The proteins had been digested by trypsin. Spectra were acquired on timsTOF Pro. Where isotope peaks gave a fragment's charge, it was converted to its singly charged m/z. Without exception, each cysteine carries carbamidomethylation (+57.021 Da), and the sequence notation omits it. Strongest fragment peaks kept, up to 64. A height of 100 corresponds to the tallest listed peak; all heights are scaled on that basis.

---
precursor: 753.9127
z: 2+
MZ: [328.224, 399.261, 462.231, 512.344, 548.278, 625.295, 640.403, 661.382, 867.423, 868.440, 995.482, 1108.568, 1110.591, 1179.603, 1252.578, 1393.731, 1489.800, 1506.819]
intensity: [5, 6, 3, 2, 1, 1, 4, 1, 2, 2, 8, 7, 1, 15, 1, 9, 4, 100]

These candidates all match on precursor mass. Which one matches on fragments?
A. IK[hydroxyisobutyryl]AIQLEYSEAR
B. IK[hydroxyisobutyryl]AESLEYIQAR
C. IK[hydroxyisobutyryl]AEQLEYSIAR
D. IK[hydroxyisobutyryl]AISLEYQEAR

A; IK[hydroxyisobutyryl]AIQLEYSEAR. For the b and y ions, the match counts are 11 for A, 5 for B, 5 for C and 7 for D.

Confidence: 90%
Interpreted peaks: 328.224 [b2] | 399.261 [b3] | 462.231 [y4] | 512.344 [b4] | 625.295 [y5] | 640.403 [b5] | 867.423 [y7] | 995.482 [y8] | 1108.568 [y9] | 1179.603 [y10] | 1393.731 [y11] | 1506.819 [precursor]